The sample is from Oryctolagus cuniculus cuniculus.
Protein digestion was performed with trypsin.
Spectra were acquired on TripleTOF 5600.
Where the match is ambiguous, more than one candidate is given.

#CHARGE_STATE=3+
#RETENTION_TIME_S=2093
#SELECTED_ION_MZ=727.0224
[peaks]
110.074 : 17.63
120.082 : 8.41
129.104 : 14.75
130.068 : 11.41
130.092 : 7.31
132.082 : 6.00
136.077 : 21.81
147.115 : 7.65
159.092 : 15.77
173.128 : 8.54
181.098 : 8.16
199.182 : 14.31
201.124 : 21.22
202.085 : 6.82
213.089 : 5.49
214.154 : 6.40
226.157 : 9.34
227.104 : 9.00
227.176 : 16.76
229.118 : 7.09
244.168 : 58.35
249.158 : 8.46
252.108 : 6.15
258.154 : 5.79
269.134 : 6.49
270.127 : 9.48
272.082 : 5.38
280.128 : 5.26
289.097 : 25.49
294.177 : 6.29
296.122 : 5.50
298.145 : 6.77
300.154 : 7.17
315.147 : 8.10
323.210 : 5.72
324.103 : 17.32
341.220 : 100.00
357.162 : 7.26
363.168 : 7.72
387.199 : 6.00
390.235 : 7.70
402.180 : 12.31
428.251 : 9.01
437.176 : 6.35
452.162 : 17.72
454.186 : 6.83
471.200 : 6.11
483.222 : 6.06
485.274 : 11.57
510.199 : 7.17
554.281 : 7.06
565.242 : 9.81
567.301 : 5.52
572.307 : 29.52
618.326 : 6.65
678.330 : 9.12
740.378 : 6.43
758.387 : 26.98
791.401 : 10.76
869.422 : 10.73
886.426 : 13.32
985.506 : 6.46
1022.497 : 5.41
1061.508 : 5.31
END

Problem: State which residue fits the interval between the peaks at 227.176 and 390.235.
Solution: The distance between the peaks is 163.059, which fits the residue mass of tyrosine (Y), 163.063.

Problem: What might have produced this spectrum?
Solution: ILYC(cam)QLSNSDVQWSGSPPK, probability 99%

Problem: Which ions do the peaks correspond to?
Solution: y_1-H2O (129.10); Imm-Y (136.08); y_1 (147.12); Imm-W (159.09); int(LS-CO) (173.13); a_2 (199.18); int(LS) (201.12); int(SN) (202.09); y_2-H2O (226.16); b_2 (227.18); y_2 (244.17); int(C(cam)Q) (289.10); int(QW) (315.15); y_3-H2O (323.21); int(YC(cam)) (324.10); y_3 (341.22); b_3 (390.24); int(C(cam)QL) (402.18); y_4 (428.25); int(YC(cam)Q) (452.16); y_5 (485.27); int(LYC(cam)Q) (565.24); y_6 (572.31); b_5 (678.33); y_7-H2O (740.38); y_7 (758.39); y_8-NH3 (869.42); y_9 (985.51); b_9-H2O (1061.51)